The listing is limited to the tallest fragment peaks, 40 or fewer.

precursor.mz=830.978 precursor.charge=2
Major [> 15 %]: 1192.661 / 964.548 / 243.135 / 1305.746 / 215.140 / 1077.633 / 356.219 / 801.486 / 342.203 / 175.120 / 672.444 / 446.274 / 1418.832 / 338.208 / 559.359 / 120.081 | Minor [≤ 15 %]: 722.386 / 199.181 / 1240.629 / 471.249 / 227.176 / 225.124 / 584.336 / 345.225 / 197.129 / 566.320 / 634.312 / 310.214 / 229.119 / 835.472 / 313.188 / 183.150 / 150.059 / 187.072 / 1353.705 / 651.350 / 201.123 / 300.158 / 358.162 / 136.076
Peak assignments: 175.120 [y_1 +R], 345.225 [y_3 +GL], 446.274 [y_4 +T], 559.359 [y_5 +I], 672.444 [y_6 +L], 801.486 [y_7 +E], 964.548 [y_8 +Y], 1077.633 [y_9 +I], 1192.661 [y_10 +D], 1305.746 [y_11 +L], 1418.832 [y_12 +I], 243.135 [b_2 +EL], 356.219 [b_3 +I], 584.336 [b_5 +LD], 225.124 [b_2-H2O], 338.208 [b_3-H2O], 566.320 [b_5-H2O], 215.140 [a_2], 199.181 [int. LI-CO], 201.123 [int. LD-CO], 227.176 [int. LI], 229.119 [int. LD], 342.203 [int. ILD], 136.076 [imm Y]
Hits:
#1 ELILDIYELITGLR: firm, 99%
Monoisotopic mass: 1659.9447 Da
Bonds covered: 11 of 13
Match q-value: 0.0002
Protein: NADH-quinone oxidoreductase subunit D (nqo3, A0ABY3Z3V3)
Location: 169-182
Taxon: Streptomyces rimosus
Residues whose order the peaks leave open: E1-L2, G12-L13

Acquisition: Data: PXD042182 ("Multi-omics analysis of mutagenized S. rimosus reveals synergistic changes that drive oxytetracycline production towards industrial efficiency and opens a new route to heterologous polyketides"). Source species: Streptomyces rimosus subsp. rimosus. Conditions of this sample: material: cells. enzyme=trypsin. Instrument for these spectra: Q Exactive HF. Fragment m/z values are singly charged equivalents where a charge could be assigned, and as recorded otherwise.